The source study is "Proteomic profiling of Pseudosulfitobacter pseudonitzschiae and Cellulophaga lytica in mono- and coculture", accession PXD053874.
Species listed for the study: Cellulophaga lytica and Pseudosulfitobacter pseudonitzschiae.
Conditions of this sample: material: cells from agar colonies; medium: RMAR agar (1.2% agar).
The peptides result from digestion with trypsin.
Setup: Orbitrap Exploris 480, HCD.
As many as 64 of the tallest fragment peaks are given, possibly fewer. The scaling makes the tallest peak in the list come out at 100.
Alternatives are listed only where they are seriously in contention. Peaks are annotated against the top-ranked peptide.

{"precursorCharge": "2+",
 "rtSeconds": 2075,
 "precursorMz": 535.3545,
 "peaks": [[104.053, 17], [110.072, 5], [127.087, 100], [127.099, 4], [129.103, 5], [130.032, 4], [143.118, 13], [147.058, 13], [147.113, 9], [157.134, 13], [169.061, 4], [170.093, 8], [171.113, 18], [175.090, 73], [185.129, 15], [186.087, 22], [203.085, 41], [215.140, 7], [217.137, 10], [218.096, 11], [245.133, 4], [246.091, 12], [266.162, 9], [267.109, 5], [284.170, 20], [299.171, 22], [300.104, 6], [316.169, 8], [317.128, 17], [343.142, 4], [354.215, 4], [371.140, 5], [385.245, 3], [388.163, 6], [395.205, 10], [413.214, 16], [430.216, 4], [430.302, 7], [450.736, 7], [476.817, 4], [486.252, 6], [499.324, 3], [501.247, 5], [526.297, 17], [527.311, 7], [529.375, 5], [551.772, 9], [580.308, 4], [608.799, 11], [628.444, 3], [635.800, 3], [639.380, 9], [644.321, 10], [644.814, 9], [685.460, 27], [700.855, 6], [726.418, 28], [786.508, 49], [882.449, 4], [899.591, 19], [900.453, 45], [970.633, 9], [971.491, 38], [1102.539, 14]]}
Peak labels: {"147.113": "y1 +K", "430.302": "y4 +GIL", "529.375": "y5 +V", "628.444": "y6 +V", "685.460": "y7 +G", "786.508": "y8 +T", "899.591": "y9 +I", "970.633": "y10 +A", "171.113": "b2 +VA", "385.245": "b4 +IT", "129.103": "y1-H2O", "476.817": "y10-H2O^2", "143.118": "a2"}
Suggested sequence: VAITGVVGILK [99%]
Precursor mass error: +3.5 ppm; Matched intensity: 19%; Backbone bonds with an ion: 8 of 10; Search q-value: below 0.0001; Protein match: Amidohydrolase (Celly_2769, F0RB09); Residues: 75-85; Organism: Cellulophaga lytica